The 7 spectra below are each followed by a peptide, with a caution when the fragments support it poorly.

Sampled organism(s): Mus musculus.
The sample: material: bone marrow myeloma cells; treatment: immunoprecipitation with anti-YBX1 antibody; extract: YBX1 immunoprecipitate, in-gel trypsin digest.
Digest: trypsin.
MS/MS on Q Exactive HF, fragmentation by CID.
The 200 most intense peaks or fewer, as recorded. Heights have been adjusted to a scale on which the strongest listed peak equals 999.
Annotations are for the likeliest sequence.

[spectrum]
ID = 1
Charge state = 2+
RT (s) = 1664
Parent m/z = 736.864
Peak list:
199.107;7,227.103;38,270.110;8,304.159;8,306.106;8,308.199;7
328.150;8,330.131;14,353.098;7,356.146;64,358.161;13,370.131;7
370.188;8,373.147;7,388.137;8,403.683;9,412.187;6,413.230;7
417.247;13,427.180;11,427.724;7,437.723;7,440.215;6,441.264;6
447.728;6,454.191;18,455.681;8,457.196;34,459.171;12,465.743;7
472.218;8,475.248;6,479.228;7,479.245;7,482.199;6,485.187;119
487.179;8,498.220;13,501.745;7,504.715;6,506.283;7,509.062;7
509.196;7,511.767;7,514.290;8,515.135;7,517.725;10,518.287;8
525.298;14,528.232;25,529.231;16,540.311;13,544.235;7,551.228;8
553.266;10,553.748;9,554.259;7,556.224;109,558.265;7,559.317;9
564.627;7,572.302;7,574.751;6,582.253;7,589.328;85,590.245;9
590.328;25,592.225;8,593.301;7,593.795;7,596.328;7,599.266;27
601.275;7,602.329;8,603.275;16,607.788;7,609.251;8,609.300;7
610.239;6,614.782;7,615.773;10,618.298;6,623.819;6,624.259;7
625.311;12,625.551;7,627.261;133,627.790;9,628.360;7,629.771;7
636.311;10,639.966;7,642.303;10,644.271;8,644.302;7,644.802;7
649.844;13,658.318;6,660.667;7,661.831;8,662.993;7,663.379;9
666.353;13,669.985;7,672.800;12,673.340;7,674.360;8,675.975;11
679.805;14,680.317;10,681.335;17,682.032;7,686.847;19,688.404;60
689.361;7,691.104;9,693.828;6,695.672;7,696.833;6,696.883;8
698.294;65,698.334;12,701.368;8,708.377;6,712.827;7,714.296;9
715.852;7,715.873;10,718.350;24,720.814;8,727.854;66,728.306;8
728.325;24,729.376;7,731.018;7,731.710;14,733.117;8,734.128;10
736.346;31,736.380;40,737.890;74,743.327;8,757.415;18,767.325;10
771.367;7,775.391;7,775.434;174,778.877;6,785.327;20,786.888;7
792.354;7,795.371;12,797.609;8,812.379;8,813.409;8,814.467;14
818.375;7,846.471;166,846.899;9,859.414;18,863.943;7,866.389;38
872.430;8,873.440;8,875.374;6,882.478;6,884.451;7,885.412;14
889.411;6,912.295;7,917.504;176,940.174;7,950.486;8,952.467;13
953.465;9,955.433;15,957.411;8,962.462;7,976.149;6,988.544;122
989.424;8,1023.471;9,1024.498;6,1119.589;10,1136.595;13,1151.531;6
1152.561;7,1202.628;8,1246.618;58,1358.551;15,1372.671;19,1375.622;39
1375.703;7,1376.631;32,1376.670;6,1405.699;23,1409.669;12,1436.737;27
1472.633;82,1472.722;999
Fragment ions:
304.159 → y2+ +ER
417.247 → y3+ +L
518.287 → y4+ +T
589.328 → y5+ +A
688.404 → y6+ +V
775.434 → y7+ +S
846.471 → y8+ +A
917.504 → y9+ +A
988.544 → y10+ +A
1246.618 → y12+ +EE
623.819 → y12++
227.103 → b2+ +PE
356.146 → b3+ +E
485.187 → b4+ +E
556.224 → b5+ +A
627.261 → b6+ +A
698.294 → b7+ +A
785.327 → b8+ +S
955.433 → b10+ +VA
572.302 → y5-NH3+
757.415 → y7-H2O+
609.251 → b6-H2O+
767.325 → b8-H2O+
866.389 → b9-H2O+
199.107 → a2+
328.150 → a3+
457.196 → a4+
528.232 → a5+
599.266 → a6+
727.854 → p-H2O++
1472.722 → p+
330.131 → internal EEA
388.137 → internal EEE
459.171 → internal EEEA
529.231 → a5+ isotope
590.328 → y5+ isotope
Match: PEEEAAASVATLER - 99%

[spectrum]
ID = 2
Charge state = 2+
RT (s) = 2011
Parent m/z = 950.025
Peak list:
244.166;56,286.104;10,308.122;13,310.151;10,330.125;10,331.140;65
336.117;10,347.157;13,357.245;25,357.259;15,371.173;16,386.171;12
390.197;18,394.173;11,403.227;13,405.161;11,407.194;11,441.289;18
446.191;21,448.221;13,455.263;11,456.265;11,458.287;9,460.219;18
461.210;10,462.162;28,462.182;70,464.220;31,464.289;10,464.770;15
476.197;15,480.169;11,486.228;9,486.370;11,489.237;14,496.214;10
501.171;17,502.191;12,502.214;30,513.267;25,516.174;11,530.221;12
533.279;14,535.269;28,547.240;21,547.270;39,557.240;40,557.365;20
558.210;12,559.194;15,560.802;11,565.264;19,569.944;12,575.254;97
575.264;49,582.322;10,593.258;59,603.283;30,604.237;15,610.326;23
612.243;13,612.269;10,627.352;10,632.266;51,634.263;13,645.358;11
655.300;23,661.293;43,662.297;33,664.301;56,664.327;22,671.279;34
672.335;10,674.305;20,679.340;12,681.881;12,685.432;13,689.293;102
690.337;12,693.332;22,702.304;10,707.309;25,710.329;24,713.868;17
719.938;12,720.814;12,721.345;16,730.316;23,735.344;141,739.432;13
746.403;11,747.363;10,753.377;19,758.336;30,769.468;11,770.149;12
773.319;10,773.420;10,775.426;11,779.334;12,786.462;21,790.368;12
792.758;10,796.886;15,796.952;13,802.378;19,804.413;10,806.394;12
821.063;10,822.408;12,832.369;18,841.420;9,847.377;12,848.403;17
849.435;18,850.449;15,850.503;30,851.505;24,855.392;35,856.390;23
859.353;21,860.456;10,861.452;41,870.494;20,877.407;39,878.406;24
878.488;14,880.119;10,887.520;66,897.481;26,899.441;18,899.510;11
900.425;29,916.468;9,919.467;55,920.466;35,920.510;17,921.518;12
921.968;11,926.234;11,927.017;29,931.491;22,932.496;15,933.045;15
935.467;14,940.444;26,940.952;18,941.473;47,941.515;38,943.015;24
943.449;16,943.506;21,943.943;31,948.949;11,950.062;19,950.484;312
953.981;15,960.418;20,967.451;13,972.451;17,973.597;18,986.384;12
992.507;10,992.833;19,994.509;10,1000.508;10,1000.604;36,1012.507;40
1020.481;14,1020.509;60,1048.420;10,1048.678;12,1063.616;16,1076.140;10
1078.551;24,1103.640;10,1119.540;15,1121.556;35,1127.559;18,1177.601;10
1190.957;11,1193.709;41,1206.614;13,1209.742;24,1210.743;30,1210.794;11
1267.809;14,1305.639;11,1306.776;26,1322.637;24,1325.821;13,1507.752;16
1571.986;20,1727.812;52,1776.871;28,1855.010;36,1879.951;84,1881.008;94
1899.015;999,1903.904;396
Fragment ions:
244.166 → y2+ +PK
357.245 → y3+ +I
557.365 → y5+ +VT
685.432 → y6+ +Q
786.462 → y7+ +T
887.520 → y8+ +T
1000.604 → y9+ +I
1210.743 → y11+ +PI
462.162 → b5+
575.254 → b6+ +L
632.266 → b7+ +G
689.293 → b8+ +G
899.441 → b10+ +PI
1012.507 → b11+ +I
870.494 → y8-NH3+
1193.709 → y11-NH3+
1306.776 → y13-H2O+
796.952 → y16-NH3++
878.488 → y17-NH3++
557.240 → b6-H2O+
671.279 → b8-H2O+
994.509 → b11-H2O+
661.293 → a8+
941.515 → p-NH3++
1899.015 → p+
662.297 → a8+ isotope
Match: GS(-h2o)YGDLGGPIITTQVTIPK - 45%; GSYGD(-h2o)LGGPIITTQVTIPK - 40%

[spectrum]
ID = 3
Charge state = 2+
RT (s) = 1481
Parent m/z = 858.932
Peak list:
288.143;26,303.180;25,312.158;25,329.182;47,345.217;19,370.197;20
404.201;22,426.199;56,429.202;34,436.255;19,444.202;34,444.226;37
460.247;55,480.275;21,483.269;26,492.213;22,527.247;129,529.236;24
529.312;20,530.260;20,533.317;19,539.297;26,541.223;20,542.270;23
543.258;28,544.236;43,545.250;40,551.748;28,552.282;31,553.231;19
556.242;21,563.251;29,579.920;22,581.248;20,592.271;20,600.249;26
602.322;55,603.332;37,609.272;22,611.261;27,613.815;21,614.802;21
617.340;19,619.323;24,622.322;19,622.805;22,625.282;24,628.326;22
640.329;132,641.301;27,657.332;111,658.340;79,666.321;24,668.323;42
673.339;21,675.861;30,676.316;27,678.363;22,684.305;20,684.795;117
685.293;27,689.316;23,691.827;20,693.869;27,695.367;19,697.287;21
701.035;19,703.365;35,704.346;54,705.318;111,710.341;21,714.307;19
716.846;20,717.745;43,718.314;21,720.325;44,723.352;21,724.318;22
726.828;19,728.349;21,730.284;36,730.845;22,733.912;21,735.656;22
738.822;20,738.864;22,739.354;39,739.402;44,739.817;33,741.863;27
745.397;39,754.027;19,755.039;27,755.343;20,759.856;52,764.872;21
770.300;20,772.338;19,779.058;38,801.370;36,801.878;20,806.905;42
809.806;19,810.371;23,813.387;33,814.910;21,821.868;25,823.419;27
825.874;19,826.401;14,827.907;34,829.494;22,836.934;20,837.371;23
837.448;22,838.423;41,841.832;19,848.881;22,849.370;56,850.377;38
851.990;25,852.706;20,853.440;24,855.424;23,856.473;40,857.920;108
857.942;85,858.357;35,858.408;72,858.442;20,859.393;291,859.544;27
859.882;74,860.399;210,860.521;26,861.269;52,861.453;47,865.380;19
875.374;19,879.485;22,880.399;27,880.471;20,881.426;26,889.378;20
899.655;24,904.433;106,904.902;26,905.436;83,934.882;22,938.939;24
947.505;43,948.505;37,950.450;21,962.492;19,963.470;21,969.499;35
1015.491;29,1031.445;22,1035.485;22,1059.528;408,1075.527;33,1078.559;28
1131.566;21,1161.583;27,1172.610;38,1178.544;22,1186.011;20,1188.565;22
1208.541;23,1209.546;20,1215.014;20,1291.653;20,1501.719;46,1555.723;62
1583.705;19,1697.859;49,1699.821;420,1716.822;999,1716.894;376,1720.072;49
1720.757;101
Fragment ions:
529.312 → y5+
703.365 → y7+ +SS
1059.528 → y10+ +PVC(cam)
530.260 → y10++
1172.610 → y11+ +L
329.182 → b3+ +(cam)-LGT
444.202 → b4+ +D
545.250 → b5+ +T
1188.565 → b11+
628.326 → y12-H2O++
764.872 → y15-H2O++
426.199 → b4-H2O+
527.247 → b5-H2O+
640.329 → b6-H2O+
Match: (cam)-LGTDTLPVC(cam)SSPASVR - 35%

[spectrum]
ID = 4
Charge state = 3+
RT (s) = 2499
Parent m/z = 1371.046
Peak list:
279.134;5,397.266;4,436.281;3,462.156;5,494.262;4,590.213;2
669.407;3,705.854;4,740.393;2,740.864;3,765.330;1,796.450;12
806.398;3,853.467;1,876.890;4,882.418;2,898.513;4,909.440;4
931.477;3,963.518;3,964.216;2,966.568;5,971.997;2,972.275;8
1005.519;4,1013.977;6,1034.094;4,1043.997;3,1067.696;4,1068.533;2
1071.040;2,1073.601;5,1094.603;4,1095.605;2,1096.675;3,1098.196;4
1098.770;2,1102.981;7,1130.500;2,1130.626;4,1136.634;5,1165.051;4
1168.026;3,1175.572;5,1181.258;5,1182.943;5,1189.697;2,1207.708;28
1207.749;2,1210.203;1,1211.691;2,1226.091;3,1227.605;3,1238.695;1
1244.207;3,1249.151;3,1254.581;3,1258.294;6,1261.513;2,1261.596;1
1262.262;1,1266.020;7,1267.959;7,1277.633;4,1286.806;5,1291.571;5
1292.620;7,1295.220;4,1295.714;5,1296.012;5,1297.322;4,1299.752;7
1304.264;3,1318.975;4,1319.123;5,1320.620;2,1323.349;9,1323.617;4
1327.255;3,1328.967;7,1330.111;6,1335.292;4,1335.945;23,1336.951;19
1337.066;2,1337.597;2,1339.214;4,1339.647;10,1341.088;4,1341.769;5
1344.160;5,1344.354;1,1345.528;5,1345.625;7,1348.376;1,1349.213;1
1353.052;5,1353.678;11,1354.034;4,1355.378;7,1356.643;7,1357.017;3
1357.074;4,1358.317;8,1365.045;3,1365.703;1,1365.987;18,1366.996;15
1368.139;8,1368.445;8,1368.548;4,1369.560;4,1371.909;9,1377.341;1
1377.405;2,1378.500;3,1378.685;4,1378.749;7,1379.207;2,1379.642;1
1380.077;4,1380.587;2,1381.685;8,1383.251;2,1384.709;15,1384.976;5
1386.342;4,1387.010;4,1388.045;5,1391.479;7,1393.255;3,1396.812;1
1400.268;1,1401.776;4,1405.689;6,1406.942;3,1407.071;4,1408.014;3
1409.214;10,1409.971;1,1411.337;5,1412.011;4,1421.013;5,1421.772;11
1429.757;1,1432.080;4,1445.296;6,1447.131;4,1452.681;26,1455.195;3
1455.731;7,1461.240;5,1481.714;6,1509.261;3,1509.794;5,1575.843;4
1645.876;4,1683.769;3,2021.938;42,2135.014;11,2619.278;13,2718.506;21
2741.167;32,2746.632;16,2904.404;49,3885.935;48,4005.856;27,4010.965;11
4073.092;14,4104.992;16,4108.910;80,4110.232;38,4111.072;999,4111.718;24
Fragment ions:
1683.769 → y13+
2021.938 → y16+ +PLK
1175.572 → y19++ +SQL
1226.091 → y20++ +T
1261.596 → y21++ +A
2904.404 → y25+
1509.261 → y26++ +L
796.450 → b7+
853.467 → b8+ +G
966.568 → b9+ +L
1094.603 → b10+ +Q
1207.708 → b11+ +L
1189.697 → b11-H2O+
1365.045 → p-H2O+++
1095.605 → b10+ isotope
Match: IIPTLEEGLQLPSPTATSQLPLKSDAVEC(cam)LNYQH(cam)YK - 15%; IIPTLEEGLQLPSPTATSQLPLK(cam)SDAVEC(cam)LNYQHYK - 10%; IIPTLEEGLQLPSPTATSQLPLKSDAVE(cam)C(cam)LNYQHYK - 5%

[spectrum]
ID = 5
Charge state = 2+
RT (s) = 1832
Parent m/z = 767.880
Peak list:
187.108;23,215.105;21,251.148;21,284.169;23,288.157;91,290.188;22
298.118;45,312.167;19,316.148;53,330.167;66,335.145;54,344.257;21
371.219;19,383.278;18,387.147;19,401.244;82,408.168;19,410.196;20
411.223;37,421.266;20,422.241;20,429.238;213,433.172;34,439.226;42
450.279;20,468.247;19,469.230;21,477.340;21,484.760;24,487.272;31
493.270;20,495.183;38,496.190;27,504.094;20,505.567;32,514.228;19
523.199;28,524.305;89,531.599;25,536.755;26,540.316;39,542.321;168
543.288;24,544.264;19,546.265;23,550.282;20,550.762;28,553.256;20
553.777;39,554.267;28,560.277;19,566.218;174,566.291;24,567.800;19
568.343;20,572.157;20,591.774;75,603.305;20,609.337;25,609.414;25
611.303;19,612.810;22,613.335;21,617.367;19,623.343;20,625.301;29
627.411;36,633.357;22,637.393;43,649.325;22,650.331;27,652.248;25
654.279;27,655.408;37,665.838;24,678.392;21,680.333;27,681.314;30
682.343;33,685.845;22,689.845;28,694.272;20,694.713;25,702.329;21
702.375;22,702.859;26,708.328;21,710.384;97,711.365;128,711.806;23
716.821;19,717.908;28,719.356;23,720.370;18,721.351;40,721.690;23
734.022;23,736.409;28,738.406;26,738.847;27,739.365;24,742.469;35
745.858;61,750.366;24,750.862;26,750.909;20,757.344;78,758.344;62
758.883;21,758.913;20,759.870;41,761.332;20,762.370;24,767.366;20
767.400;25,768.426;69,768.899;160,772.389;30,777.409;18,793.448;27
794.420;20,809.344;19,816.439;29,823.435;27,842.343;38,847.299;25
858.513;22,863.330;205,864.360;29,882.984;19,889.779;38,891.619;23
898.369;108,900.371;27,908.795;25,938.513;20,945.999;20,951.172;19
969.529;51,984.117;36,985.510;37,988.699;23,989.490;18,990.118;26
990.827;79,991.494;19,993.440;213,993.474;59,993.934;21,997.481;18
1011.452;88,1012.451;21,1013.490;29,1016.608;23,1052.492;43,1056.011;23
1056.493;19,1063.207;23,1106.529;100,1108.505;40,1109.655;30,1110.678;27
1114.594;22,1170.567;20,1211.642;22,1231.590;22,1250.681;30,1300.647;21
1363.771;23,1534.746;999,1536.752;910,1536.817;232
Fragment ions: no ion series assigned
Match: no reliable match

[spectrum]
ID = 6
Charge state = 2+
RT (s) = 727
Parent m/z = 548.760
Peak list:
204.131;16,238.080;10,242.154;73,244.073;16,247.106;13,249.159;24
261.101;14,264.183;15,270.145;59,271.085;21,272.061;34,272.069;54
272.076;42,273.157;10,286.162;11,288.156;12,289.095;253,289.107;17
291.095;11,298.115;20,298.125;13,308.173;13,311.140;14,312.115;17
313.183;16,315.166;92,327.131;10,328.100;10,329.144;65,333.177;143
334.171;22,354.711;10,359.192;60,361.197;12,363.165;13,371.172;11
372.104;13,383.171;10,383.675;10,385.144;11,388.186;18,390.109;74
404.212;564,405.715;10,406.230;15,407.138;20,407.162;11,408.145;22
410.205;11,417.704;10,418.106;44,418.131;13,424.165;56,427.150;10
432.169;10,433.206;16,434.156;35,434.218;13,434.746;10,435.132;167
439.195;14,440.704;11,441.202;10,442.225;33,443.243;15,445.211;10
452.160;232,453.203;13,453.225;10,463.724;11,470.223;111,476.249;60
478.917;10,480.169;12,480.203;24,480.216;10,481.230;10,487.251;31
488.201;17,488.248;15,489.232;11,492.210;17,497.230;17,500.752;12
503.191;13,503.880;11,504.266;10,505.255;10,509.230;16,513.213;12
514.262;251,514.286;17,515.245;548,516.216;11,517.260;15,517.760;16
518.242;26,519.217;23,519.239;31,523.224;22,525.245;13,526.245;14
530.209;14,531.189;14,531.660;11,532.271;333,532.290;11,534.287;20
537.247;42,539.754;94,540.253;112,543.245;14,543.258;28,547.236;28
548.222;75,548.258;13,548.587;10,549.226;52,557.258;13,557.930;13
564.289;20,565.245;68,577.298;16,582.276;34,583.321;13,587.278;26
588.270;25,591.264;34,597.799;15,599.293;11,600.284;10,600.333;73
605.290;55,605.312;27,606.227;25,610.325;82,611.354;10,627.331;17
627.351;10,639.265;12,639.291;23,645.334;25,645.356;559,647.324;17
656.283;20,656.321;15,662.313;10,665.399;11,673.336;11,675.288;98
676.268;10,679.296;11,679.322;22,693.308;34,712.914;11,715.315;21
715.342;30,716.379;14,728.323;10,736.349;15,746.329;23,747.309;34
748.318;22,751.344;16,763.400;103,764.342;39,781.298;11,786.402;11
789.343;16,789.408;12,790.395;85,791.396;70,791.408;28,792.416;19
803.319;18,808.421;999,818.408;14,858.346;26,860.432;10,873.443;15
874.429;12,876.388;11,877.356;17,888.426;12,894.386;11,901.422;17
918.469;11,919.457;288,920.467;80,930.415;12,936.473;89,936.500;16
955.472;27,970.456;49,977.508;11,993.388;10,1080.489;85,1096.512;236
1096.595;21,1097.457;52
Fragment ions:
333.177 → y2+ +E(cam)K
404.212 → y3+ +A
532.271 → y4+ +Q
645.356 → y5+ +L
808.421 → y6+ +Y
936.473 → y7+ +Q
289.095 → b2+ +C(cam)Q
452.160 → b3+ +Y
565.245 → b4+ +L
693.308 → b5+ +Q
764.342 → b6+ +A
315.166 → y2-H2O+
514.262 → y4-H2O+
515.245 → y4-NH3+
627.351 → y5-H2O+
918.469 → y7-H2O+
919.457 → y7-NH3+
271.085 → b2-H2O+
272.069 → b2-NH3+
434.156 → b3-H2O+
435.132 → b3-NH3+
675.288 → b5-H2O+
676.268 → b5-NH3+
746.329 → b6-H2O+
747.309 → b6-NH3+
261.101 → a2+
424.165 → a3+
537.247 → a4+
736.349 → a6+
539.754 → p-H2O++
540.253 → p-NH3++
1096.512 → p+
476.249 → internal YLQA
748.318 → b6-NH3+ isotope
920.467 → y7-NH3+ isotope
Match: C(cam)QYLQAE(cam)K - 55%; C(cam)QYLQAEK(cam) - 20%

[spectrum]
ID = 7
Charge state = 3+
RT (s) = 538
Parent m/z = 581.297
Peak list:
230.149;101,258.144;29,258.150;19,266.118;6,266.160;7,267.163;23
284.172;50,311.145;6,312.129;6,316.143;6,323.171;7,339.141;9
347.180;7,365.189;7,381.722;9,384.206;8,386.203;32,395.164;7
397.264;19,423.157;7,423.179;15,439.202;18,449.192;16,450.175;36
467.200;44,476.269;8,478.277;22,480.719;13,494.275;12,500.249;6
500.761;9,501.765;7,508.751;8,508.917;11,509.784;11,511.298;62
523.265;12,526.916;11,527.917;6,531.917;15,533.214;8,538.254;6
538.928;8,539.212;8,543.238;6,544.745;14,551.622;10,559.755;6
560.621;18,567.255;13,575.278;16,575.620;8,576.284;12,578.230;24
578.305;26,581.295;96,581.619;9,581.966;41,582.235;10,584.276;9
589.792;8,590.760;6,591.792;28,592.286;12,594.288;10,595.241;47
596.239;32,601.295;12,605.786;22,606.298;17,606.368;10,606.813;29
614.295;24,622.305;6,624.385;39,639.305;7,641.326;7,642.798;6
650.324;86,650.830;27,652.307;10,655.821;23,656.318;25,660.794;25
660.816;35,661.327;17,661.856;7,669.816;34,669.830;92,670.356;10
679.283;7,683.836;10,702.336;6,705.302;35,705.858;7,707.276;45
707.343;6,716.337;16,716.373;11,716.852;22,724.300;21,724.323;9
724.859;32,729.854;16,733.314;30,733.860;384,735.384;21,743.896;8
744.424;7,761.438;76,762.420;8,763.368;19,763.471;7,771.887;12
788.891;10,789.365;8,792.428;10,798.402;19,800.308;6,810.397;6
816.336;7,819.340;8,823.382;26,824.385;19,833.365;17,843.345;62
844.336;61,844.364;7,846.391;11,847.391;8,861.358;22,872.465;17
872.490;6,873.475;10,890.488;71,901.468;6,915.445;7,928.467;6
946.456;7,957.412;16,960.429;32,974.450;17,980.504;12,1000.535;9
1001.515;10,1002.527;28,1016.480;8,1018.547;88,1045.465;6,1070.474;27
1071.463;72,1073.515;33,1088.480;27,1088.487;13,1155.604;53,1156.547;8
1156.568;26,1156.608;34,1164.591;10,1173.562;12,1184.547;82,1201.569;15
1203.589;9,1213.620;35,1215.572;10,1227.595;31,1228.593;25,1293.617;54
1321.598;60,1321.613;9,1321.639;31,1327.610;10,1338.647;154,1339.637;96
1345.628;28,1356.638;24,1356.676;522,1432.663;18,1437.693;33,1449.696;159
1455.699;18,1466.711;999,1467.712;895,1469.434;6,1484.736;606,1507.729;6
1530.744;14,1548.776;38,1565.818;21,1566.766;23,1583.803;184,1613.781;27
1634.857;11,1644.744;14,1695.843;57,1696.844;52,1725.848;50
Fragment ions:
284.172 → y2+ +HK
511.298 → y4+ +NI
624.385 → y5+ +I
761.438 → y6+ +H
890.488 → y7+ +E
1018.547 → y8+ +Q
509.784 → y8++
1155.604 → y9+ +H
578.305 → y9++
606.813 → y10++ +G
650.324 → y11++ +S
1356.676 → y12+ +G
1484.736 → y13+ +Q
1583.803 → y14+ +V
258.144 → b2+ +(cam)-TV
386.203 → b3+ +Q
724.323 → b7+
559.755 → b10++ +QEH
1345.628 → b12+ +IN
729.854 → b13++ +I
798.402 → b14++ +H
266.160 → y2-H2O+
494.275 → y4-NH3+
744.424 → y6-NH3+
872.465 → y7-H2O+
1000.535 → y8-H2O+
1001.515 → y8-NH3+
500.761 → y8-H2O++
641.326 → y11-H2O++
1338.647 → y12-H2O+
669.830 → y12-H2O++
1466.711 → y13-H2O+
733.860 → y13-H2O++
1565.818 → y14-H2O+
1566.766 → y14-NH3+
1327.610 → b12-H2O+
230.149 → a2+
575.620 → p-NH3+++
581.295 → p+++
339.141 → internal GSGH
395.164 → internal HQE
478.277 → internal HINI
650.830 → y11++ isotope
873.475 → y7-H2O+ isotope
1156.608 → y9+ isotope
1467.712 → y13-H2O+ isotope
Match: (cam)-TVQGSGHQEHINIHK - 85%